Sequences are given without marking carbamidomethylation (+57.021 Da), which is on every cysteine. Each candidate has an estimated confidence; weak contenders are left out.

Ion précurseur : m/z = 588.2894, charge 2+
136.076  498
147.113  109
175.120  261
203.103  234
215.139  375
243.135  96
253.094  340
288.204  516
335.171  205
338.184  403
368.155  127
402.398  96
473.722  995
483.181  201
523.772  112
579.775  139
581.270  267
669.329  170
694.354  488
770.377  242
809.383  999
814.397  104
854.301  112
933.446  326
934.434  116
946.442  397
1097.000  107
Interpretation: EIYTHEDLR
Posterior probability: 99%
Mods: none
Formula: C51H78N14O18
Theoretical neutral mass: 1174.5619 Da
Precursor error: +2.0 ppm
Explained intensity: 38%
Precursor neutral mass: 1174.564 Da
Stretches of unproven order: H5-D7
Ion assignments: 288.204 -> y(2) | 136.076 -> imm(Y) | 215.139 -> a(2) | 933.446 -> y(7) | 175.120 -> y(1) | 770.377 -> y(6) | 335.171 -> y(5) 2+ | 669.329 -> y(5) | 579.775 -> precursor-NH3 2+ | 368.155 -> int THE | 523.772 -> y(8) 2+ | 243.135 -> b(2)

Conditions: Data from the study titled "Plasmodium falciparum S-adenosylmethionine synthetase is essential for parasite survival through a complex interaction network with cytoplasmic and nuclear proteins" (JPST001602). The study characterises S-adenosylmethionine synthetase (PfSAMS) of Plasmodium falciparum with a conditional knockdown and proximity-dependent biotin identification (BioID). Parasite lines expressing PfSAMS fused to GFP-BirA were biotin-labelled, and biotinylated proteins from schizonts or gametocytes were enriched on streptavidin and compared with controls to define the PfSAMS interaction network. Recorded for this sample: organism: Plasmodium falciparum; strain: NF54; extract: streptavidin pull-down of biotinylated proteins; method: nanoLC-MS/MS Orbitrap Exploris 480 DDA positive mode. The proteins were cleaved with trypsin. Fragmented using HCD.